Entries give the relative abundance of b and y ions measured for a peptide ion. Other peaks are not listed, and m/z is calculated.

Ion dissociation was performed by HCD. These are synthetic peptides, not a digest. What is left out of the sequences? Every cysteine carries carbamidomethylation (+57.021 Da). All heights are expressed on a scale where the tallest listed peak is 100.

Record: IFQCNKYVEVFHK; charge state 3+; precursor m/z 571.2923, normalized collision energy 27
147.113	11	y1
261.160	21	b2
284.172	9	y2
330.179	2	y5++
379.713	2	y6++
389.218	5	b3
431.240	8	y3
461.245	4	y7++
477.729	3	b7++
525.293	3	y8++
527.263	2	b8++
530.309	11	y4
582.314	6	y9++
591.784	2	b9++
659.351	28	y5
662.329	31	y10++
726.359	74	y11++
758.420	15	y6
783.382	4	b12++
791.387	13	b6
799.893	100	y12++
921.483	10	y7
954.450	6	b7
1163.621	2	y9
1323.651	2	y10

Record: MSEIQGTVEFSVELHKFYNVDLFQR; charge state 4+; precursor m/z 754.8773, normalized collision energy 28
175.119	17	y1
219.080	53	b2
303.178	11	y2
348.122	80	b3
450.246	13	y3
461.206	25	b4
563.330	53	y4
589.265	12	b5
665.351	31	y10++
678.357	72	y5
681.355	16	y16+++
724.369	12	y17+++
733.881	54	y11++
757.392	25	y18+++
777.425	13	y6
790.423	38	y12++
810.081	58	y20+++
852.768	18	y21+++
854.944	57	y13++
890.462	26	y22+++
891.468	47	y7
904.478	38	y14++
933.476	12	y23+++
947.994	86	y15++
962.487	14	y24+++
1021.528	100	y16++
1054.532	43	y8
1086.050	89	y17++
1135.584	52	y18++
1186.108	26	y19++
1201.600	41	y9
1214.618	84	y20++
1278.648	20	y21++
1329.695	26	y10
1708.881	11	y13

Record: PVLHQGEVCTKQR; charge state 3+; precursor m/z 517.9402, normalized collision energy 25
175.119	9	y1
197.128	27	b2
303.178	12	y2
310.213	9	b3
346.679	7	y5++
381.201	9	b7++
396.213	21	y6++
430.735	5	b8++
431.272	3	y3
447.271	7	b4
489.245	15	y8++
510.750	4	b9++
532.320	10	y4
553.275	28	y9++
561.274	13	b10++
575.330	4	b5
621.804	65	y10++
625.322	3	b11++
678.346	100	y11++
689.351	3	b12++
692.351	11	y5
727.880	18	y12++
761.394	12	b7
860.462	5	b8
977.483	6	y8
1105.542	4	y9
1121.541	3	b10

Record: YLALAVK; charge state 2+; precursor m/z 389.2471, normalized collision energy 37
147.113	100	y1
246.181	83	y2
277.155	27	b2
317.218	66	y3
348.192	10	b3
430.302	28	y4
501.340	64	y5
614.424	21	y6

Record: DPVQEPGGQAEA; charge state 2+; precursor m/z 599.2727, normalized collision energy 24
213.087	5	b2
219.098	36	y2
290.135	16	y3
312.155	16	b3
440.214	19	b4
532.236	7	y6
569.257	100	b5
629.289	47	y7
723.331	10	b7
758.332	6	y8
780.352	23	b8
908.411	89	b9
979.448	82	b10
1108.491	5	b11

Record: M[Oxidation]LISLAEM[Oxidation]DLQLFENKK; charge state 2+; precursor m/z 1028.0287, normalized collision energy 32
261.127	74	b2
374.211	100	b3
389.251	21	y3
518.293	16	y4
665.362	27	y5
705.850	12	y11++
741.369	17	y12++
778.446	17	y6
841.427	24	y14++
1134.615	20	y9
1281.651	15	y10
1410.693	24	y11
1481.730	24	y12
1681.847	32	y14

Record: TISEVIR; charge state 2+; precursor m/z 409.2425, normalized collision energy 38
175.119	28	y1
215.139	6	b2
288.203	5	y2
387.271	14	y3
516.314	6	y4
603.346	100	y5
716.430	3	y6

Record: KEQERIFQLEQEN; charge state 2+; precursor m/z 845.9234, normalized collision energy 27
133.061	13	y1
258.145	2	b2
262.103	11	y2
386.203	2	b3
390.162	21	y3
466.253	1	b7++
515.246	3	b4
519.205	9	y4
530.283	8	b8++
586.825	13	b9++
632.289	10	y5
651.346	36	b10++
671.347	7	b5
715.375	67	b11++
760.347	7	y6
779.897	100	b12++
781.876	1	y12++
784.431	12	b6
907.416	4	y7
931.500	21	b7
1020.500	1	y8
1059.558	23	b8
1172.642	23	b9
1176.601	2	y9
1301.685	24	b10
1305.643	1	y10
1429.743	2	b11
1433.702	1	y11

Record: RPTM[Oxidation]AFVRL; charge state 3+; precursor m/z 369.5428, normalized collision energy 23
132.102	5	y1
251.626	12	b4++
254.161	48	b2
267.674	11	y4++
287.144	6	b5++
288.203	8	y2
355.209	35	b3
376.710	3	y6++
387.271	83	y3
427.234	3	y7++
502.244	40	b4
534.340	79	y4
573.281	45	b5
605.377	100	y5
720.350	2	b6
752.412	3	y6

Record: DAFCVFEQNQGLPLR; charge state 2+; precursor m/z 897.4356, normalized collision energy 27
175.119	16	y1
334.140	18	b3
385.256	100	y3
494.170	14	b4
555.361	18	y5
593.239	12	b5
683.420	12	y6
797.463	12	y7
804.404	9	y13++
925.521	22	y8
1054.564	23	y9
1201.632	62	y10
1300.701	18	y11

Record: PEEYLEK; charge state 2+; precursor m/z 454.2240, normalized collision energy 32
147.113	85	y1
227.103	58	b2
276.155	41	y2
356.145	54	b3
389.239	28	y3
519.209	41	b4
552.303	36	y4
632.293	11	b5
681.345	62	y5
810.388	100	y6